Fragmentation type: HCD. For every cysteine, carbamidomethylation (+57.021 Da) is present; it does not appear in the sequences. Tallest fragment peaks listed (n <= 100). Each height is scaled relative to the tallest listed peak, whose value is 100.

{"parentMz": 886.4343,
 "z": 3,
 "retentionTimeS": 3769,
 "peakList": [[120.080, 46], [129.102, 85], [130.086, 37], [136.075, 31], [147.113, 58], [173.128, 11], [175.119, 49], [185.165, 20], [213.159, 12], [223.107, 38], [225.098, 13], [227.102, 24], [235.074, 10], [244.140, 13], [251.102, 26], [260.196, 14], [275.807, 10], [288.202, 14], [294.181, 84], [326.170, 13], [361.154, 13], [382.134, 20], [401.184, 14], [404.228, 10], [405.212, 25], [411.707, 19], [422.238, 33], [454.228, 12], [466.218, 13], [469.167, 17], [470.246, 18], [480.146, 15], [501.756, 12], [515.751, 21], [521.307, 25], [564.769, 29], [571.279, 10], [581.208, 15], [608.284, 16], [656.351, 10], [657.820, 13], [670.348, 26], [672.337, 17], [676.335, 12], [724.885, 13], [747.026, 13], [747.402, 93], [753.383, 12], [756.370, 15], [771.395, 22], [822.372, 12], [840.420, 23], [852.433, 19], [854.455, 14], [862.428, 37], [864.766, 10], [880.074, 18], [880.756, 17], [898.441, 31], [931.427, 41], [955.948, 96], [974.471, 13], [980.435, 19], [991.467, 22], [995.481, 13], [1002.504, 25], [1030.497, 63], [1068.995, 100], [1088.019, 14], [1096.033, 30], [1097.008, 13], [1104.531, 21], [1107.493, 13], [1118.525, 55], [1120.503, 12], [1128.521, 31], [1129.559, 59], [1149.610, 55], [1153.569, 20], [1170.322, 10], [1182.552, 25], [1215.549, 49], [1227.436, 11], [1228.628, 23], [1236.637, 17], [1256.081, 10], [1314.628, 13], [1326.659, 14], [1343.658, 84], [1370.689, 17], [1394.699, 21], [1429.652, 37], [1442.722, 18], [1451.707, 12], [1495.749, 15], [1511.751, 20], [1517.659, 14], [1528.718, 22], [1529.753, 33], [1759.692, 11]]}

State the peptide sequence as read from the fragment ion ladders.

Precursor m/z = 886.4343, charge = 3+, neutral mass = 2656.281 Da.

Take water plus a proton (19.018) as the start and read the y series from the C-terminus:
y1 147.113: +128.095 = K
y2 294.181: +147.068 = F
y3 422.238: +128.057 = Q
y4 521.307: +99.069 = V
y6 747.402: +226.095 = a gap (could be E + P, in either order)
y7 862.428: +115.026 = D
y8 991.467: +129.039 = E
y9 1128.521: +137.054 = H
y10 1215.549: +87.028 = S
y11 1314.628: +99.079 = V
y12 1429.652: +115.024 = D
y13 1528.718: +99.066 = V
From the end of the y ladder to the whole peptide (MH+): 1128.57 = a stretch of undetermined residues

We read the b series from the N-terminus, starting from a proton (1.007):
b2 244.140: +243.133 = a gap (could be D + K, or R + S, in either order)
b 571.279: +327.139 = a stretch of undetermined residues
b 670.348: +99.069 = V
b 771.395: +101.047 = T
b 931.427: +160.032 = C(+57.02)
b 1030.497: +99.070 = V
b 1129.559: +99.062 = V
b 1228.628: +99.069 = V
b 1343.658: +115.030 = D
b 1442.722: +99.064 = V
b 1529.753: +87.031 = S

Partial sequence: [243.133][327.139]VTCVVVDVSHED[226.095]VQFK.

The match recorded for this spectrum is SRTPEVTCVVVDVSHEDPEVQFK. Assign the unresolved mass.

SR accounts for the 243.133 gap (calc. 243.133).
TPE accounts for the 327.139 gap (calc. 327.143).
PE accounts for the 226.095 gap (calc. 226.095).
Its calculated mass is 2656.280 Da, and the precursor gives 2656.281.

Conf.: confident, 99%
Peak annotations: 120.08 -> imm F | 129.10 -> y1-H2O | 130.09 -> y1-NH3 | 147.11 -> y1 | 225.10 -> int. SH | 227.10 -> int. PE | 244.14 -> b2 | 294.18 -> y2 | 326.17 -> int. PEV | 361.15 -> int. VTC | 382.13 -> int. HED | 404.23 -> y3-H2O | 405.21 -> y3-NH3 | 422.24 -> y3 | 454.23 -> int. PEVQ | 466.22 -> b8++ | 469.17 -> int. SHED | 515.75 -> b9++ | 521.31 -> y4 | 564.77 -> y9++ | 571.28 -> b5 | 608.28 -> y10++ | 657.82 -> y11++ | 670.35 -> b6 | 672.34 -> b12++ | 747.40 -> y6 | 753.38 -> b7-H2O | 756.37 -> b14-H2O++ | 771.40 -> b7 | 862.43 -> y7 | 880.76 -> prec-NH3+++ | 898.44 -> b16++ | 931.43 -> b8 | 955.95 -> b17++ | 991.47 -> y8 | 995.48 -> b18-H2O++ | 1002.50 -> a9 | 1030.50 -> b9 | 1069.00 -> b19++ | 1118.53 -> b20++ | 1128.52 -> y9 | 1129.56 -> b10 | 1182.55 -> b21++ | 1215.55 -> y10 | 1228.63 -> b11 | 1256.08 -> b22++ | 1314.63 -> y11 | 1343.66 -> b12 | 1429.65 -> y12 | 1442.72 -> b13 | 1511.75 -> b14-H2O | 1528.72 -> y13 | 1529.75 -> b14